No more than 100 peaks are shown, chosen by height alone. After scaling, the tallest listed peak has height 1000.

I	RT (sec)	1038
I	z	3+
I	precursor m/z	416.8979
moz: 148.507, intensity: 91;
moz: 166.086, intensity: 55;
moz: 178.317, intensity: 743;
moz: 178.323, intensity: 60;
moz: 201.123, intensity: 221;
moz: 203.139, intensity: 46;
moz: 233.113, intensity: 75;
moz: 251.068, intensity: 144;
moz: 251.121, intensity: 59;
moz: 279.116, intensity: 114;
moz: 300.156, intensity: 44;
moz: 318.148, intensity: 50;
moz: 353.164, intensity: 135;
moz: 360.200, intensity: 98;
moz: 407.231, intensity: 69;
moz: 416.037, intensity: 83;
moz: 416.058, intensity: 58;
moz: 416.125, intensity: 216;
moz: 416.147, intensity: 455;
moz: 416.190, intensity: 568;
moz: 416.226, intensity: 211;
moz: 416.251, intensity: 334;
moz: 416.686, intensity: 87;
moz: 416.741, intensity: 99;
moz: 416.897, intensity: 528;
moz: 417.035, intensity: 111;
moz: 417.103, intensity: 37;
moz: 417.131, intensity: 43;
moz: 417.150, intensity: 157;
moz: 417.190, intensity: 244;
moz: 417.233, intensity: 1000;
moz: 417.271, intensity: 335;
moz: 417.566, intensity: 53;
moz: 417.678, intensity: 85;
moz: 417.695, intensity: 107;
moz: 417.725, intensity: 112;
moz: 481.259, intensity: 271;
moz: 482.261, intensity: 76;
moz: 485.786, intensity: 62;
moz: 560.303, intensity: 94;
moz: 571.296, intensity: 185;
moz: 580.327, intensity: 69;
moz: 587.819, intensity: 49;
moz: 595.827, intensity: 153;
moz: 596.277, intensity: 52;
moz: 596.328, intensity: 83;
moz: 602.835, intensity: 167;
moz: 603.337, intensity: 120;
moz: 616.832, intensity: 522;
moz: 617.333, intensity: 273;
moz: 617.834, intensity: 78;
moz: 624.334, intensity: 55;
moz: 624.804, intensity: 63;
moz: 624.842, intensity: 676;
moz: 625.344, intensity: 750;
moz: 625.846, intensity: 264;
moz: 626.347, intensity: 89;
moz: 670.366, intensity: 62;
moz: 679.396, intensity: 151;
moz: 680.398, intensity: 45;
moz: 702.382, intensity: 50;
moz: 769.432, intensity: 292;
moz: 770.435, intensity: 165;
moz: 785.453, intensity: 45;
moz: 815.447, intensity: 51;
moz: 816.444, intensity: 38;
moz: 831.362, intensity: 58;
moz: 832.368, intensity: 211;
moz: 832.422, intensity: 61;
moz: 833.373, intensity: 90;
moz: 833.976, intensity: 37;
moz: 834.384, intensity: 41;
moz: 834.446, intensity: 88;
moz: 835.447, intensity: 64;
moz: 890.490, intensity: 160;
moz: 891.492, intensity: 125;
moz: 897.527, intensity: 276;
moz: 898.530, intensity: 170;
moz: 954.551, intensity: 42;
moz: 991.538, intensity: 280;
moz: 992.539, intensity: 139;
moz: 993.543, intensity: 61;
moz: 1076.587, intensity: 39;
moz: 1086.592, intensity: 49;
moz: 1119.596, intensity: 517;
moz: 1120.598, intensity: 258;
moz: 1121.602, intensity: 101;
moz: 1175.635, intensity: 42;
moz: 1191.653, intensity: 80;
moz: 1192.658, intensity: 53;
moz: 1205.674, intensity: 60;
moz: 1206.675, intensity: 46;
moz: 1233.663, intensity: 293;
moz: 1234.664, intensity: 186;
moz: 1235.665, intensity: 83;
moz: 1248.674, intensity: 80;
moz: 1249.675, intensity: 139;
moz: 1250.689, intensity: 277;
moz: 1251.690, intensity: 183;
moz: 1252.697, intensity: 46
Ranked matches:
1. FMGKVVNPTQK | 99%
Modifications: none
Calculated monoisotopic mass: 1247.6696 Da
Precursor mass error: +1.8 ppm
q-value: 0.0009
From protein: Alpha-1-antitrypsin (SERPINA1, P01009)
Position in protein: 408-418
Order not fixed by the main ion series: F1-M2, N7-P8
Interpreted peaks:
625.344,p^2 iso1
624.842,p^2
416.897,p^3
1119.596,c10
769.432,z7
991.538,c9
897.527,z8
481.259,c4
625.846,p^2 iso2
1120.598,c10 iso1
571.296,z5
898.530,z8+H
770.435,z7+H
890.490,c8
679.396,c6
992.539,c9 iso1
353.164,c3
891.492,c8 iso1
279.116,b2
1121.602,c10 iso2
360.200,z3
560.303,c10^2
626.347,p^2 iso3
1248.674,p
482.261,c4 iso1
580.327,c5
485.786,y9^2
670.366,z6
993.543,c9 iso2
251.121,a2
1086.592,z10+H
680.398,c6 iso1
785.453,y7
954.551,z9

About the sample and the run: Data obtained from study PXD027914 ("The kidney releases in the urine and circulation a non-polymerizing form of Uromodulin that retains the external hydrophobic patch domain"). Sample species: Homo sapiens. The sample: method: Orbitrap Fusion Lumos, chymotrypsin digest, EThcD. Protease used: chymotrypsin. The fragmentation method was EThcD.